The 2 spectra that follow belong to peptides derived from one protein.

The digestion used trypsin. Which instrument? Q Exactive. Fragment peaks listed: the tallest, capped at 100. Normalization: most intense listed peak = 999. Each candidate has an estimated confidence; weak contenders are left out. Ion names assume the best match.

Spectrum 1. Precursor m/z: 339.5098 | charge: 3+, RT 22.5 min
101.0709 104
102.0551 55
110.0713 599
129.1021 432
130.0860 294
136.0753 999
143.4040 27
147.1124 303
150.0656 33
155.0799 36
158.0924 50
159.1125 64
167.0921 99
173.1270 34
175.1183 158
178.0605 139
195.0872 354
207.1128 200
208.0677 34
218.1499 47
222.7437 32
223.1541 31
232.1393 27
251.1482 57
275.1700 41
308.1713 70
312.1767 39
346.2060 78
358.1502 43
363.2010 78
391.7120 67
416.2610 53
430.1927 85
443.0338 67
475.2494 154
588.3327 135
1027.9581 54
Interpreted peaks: 136.0753 is Imm-Y, 110.0713 is Imm-H, 129.1021 is y1-H2O, 195.0872 is internal GH, 147.1124 is y1, 130.0860 is y1-NH3, 207.1128 is a2, 475.2494 is y5, 588.3327 is y6, 167.0921 is internal GH-CO, 363.2010 is y7(2+), 346.2060 is y4, 308.1713 is internal GHL, 391.7120 is y8(2+), 251.1482 is internal HL, 102.0551 is Imm-E, 218.1499 is y2, 358.1502 is internal YGH, 275.1700 is y3, 223.1541 is internal HL-CO
Likeliest peptide: AYGHLEAGAK, near certain

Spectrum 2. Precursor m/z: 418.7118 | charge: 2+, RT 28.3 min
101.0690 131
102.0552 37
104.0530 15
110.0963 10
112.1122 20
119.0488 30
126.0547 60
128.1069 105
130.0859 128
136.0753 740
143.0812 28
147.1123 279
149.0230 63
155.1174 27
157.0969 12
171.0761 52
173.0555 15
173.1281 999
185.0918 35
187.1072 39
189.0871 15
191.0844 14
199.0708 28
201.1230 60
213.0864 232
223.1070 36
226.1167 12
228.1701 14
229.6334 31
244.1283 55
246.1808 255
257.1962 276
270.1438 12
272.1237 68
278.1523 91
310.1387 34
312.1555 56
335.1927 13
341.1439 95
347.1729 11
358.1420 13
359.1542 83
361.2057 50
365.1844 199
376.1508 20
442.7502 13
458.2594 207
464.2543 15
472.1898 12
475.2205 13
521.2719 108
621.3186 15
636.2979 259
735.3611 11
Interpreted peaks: 173.1281 is a2, 147.1123 is y1, 636.2979 is y6, 365.1844 is y3, 130.0859 is y1-NH3, 521.2719 is y5, 278.1523 is y2, 359.1542 is internal DGVS, 272.1237 is internal VDG, 201.1230 is b2, 244.1283 is internal GVS, 187.1072 is internal VS, 310.1387 is y6-NH3(2+), 464.2543 is y4, 104.0530 is Imm-M, 173.0555 is internal DG, 157.0969 is internal GV, 226.1167 is internal GVS-H2O, 347.1729 is y3-H2O, 735.3611 is y7
Likeliest peptide: TVDGVSMK, near certain

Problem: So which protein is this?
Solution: Glyceraldehyde-3-phosphate dehydrogenase (HMPREF9195_01187, A0AA87NQA6, Treponema medium).

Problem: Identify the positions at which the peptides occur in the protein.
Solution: AYGHLEAGAK (112-121), TVDGVSMK (199-206).

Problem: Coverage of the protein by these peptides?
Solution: The protein has 349 residues and they cover 18 of them (5%).